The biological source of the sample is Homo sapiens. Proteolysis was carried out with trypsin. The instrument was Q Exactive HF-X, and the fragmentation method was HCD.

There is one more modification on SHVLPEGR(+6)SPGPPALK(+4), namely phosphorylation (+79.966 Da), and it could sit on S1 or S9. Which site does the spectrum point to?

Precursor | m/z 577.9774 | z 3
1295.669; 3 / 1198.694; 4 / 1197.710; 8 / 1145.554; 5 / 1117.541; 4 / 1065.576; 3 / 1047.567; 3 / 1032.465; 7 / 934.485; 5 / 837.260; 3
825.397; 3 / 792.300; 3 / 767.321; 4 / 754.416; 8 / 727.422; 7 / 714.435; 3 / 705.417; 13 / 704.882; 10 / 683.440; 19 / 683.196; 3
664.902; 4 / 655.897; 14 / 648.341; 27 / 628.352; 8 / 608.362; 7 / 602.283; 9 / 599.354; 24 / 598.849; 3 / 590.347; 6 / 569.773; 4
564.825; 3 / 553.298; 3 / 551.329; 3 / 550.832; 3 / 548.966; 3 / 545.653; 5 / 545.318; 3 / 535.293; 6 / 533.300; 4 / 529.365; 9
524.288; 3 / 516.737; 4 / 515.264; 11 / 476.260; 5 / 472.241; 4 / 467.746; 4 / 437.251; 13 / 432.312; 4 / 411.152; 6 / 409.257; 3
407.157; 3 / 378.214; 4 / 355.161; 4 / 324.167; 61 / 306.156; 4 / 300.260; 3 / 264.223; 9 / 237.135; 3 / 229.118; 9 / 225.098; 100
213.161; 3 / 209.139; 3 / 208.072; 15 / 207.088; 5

The modification is placed on S9, which gives SHVLPEGR(+6)S(ph)PGPPALK(+4). Checked against b2 at 225.098, b3 at 324.167 and y12++ at 648.341: S9 fits, no fit for S1.

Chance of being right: 0.99
Fragment matches: b2-H2O (207.088), int. HV-CO (209.139), int. VL (213.161), b2 (225.098), int. HV (237.135), y2 (264.223), b3-H2O (306.156), b3 (324.167), a4 (409.257), y4 (432.312), b4 (437.251), b9-H3PO4++ (476.260), b9-NH3++ (516.737), y5 (529.365), y10++ (535.293), parent-H3PO4+++ (545.318), parent-H3PO4+++ isotope (545.653), y15+++ (548.966), y11-H3PO4++ (550.832), y11-H3PO4++ isotope (551.329), b11-H3PO4++ (553.298), y12-H3PO4++ (599.354), b11++ (602.283), y12++ (648.341), y13-H3PO4++ (655.897), y7 (683.440), y13++ (704.882), y14++ (754.416), b9-NH3 (1032.465), y12 (1295.669)